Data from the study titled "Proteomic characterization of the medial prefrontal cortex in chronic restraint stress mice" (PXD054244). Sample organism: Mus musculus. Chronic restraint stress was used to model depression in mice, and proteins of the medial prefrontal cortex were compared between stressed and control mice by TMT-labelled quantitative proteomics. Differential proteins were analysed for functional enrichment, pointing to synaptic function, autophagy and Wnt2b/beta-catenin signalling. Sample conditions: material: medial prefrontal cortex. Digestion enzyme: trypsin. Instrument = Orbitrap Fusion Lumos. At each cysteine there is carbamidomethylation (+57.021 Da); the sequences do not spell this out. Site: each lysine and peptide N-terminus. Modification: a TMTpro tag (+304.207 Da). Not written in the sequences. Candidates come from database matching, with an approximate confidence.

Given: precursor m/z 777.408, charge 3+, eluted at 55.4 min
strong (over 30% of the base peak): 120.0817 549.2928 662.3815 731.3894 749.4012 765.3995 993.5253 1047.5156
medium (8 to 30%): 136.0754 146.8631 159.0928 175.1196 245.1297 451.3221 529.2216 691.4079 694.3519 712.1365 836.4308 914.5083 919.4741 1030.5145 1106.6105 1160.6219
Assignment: EDLSPFIIQM(+15.99)AAEYVQR
Posterior probability: 99%
Modifications: oxidation on M10 | Elemental formula: C98[13C]7H165N23[15N]2O32S | Monoisotopic mass: 2329.1949 Da | Explained intensity: 65% | Bond coverage: 8 of 16 | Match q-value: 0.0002 | Taxon: Mus musculus | Neutral mass: 2329.202 Da
Matched peaks: 175.1196 = y1, 694.3519 = y5, 765.3995 = y6, 836.4308 = y7, 549.2928 = b2, 749.4012 = b4, 993.5253 = b6, 1106.6105 = b7, 731.3894 = b4-H2O, 245.1297 = internal PF, 120.0817 = immonium F, 136.0754 = immonium Y